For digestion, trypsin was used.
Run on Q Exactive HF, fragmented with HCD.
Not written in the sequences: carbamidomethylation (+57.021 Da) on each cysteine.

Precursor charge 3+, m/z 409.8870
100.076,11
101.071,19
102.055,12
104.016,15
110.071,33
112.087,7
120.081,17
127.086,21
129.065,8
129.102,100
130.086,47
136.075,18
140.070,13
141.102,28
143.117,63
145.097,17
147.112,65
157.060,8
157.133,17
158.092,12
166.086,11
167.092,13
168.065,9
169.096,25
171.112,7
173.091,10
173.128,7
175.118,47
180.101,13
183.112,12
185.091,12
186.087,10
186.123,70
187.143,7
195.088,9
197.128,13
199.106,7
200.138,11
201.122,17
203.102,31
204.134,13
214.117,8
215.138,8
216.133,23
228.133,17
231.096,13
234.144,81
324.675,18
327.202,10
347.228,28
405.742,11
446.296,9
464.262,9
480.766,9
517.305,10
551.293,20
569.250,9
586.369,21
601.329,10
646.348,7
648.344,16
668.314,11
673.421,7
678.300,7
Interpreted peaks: 147.112 = y1, 234.144 = y2, 347.228 = y3, 446.296 = y4, 673.421 = y6, 405.742 = y7 2+, 214.117 = b2, 129.102 = y1-H2O, 130.086 = y1-NH3, 216.133 = y2-H2O, 215.138 = y4-NH3 2+, 186.123 = a2, 327.202 = internal-NLV, 464.262 = internal-HNLV, 110.071 = imm H
Peptide: NVM(ox)GHNLVISK, high, 99%
Chemical formula: C52H90N16O16S; Calculated mass: 1226.6441 Da; Precursor error: -4.0 ppm; Share of listed intensity explained: 41%; Bond coverage: 7 of 10; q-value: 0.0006; Observed mass: 1226.639 Da; Stretches of unproven order: N1-V2, M3-G4, N6-L7